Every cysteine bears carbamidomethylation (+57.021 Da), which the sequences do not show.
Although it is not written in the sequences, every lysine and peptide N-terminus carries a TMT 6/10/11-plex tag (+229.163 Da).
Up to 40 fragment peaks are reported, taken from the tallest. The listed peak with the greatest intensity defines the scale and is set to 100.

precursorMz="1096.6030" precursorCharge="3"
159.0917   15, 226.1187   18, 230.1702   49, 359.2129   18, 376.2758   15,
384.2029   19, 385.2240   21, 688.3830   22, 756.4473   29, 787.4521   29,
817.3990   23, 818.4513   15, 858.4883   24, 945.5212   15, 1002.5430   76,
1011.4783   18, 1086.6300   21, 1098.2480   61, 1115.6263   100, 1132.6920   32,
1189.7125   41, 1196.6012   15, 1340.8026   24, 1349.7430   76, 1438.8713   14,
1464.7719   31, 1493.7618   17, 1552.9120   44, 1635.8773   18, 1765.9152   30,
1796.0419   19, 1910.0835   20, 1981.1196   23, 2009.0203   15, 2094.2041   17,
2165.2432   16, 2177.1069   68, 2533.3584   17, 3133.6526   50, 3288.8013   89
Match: ELGLNPEKVNIEGGAIALGHPLGASGCR, good, 90%
Mods: only the fixed ones
Elemental formula: C137[13C]8H241N39[15N]2O43S
Monoisotopic mass: 3286.7862 Da
Precursor mass error: +0.3 ppm
Share of listed intensity explained: 17%
From protein: Acetyl-CoA acetyltransferase, cytosolic (ACAT2, Q9BWD1)
Position in protein: 334-361
Organism: Homo sapiens
Order not shown by the fragments: L2-N5, P6-V9, I11-E12, G13-L18, G19-H20, P21-R28
Ion assignments: 230.1702 whole tag, 359.2129 b1, 756.4473 b5, 817.3990 y8, 1011.4783 y10, 1438.8713 b9, 1493.7618 y16, 1552.9120 b10

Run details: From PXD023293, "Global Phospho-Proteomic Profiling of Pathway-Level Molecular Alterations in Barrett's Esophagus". The sample is from Homo sapiens. Sample details: material: esophageal biopsy; multiplexed: Barrett's esophagus, paired adjacent normal and non-Barrett's control biopsies. Digest: trypsin. The instrument was Q Exactive HF-X. Fragment peaks have been charge-reduced to 1+ wherever their charge could be determined.